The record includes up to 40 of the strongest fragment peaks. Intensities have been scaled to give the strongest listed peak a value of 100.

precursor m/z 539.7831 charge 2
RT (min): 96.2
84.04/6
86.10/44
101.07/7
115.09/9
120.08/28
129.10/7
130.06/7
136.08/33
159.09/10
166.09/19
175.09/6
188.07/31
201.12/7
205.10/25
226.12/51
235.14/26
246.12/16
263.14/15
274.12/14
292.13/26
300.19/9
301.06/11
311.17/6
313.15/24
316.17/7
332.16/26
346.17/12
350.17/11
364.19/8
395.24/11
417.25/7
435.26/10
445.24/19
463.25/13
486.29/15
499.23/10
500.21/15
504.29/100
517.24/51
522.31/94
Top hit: VYSIVPQSW
Match probability: 99%
Runners-up: none
PTMs: none
Formula: C52H75N11O14
Calculated mass: 1077.5495 Da
Intensity explained: 49%
Bond coverage: 6 of 8
Protein match: La-related protein 4 (LARP4, Q71RC2)
Position in protein: 319-327
Precursor neutral mass: 1077.552 Da
Order not shown by the fragments: V1-Y2, P6-Q7
Peak assignments: 84.04 [Q-NH3 immonium]; 86.10 [L/I immonium]; 101.07 [Q immonium]; 136.08 [Y immonium]; 159.09 [W immonium]; 205.10 [y1]; 235.14 [a2]; 263.14 [b2]; 274.12 [y2-H2O]; 292.13 [y2]; 300.19 [int SIV]; 313.15 [int PQS]; 332.16 [b3-H2O]; 346.17 [int YSI-H2O]; 350.17 [b3]; 364.19 [int YSI]; 435.26 [a4]; 445.24 [b4-H2O]; 463.25 [b4]; 499.23 [y4-H2O]; 500.21 [y4-NH3]; 517.24 [y4]

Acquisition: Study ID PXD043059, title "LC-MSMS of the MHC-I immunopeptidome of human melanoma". Taxon: Homo sapiens. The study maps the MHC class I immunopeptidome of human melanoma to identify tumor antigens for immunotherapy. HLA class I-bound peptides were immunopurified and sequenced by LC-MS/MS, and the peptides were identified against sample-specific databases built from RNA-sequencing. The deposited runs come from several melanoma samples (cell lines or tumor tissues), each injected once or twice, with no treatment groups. Sample preparation did not include digestion with a protease. Acquired on orbitrap.